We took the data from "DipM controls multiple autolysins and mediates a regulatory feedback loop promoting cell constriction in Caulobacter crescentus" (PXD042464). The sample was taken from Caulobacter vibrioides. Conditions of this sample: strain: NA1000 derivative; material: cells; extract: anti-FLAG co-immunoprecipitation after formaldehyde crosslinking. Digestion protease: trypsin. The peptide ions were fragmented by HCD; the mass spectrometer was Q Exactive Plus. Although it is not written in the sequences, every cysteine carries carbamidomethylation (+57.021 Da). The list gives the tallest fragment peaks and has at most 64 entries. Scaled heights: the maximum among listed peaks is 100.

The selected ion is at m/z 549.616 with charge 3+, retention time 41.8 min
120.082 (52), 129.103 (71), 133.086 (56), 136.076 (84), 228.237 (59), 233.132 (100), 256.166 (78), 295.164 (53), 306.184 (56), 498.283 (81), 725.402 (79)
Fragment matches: y4 = 498.283 | y5++ +L = 306.184 | y7 +GG = 725.402 | a2 = 233.132 | immonium F = 120.082
Top hit: M[Oxidation]IGVFDSGVGGLSVHR
Confidence: uncertain, 60%
Next best: another sequence or form [uncertain, 40%]
Measured neutral mass: 1645.826 Da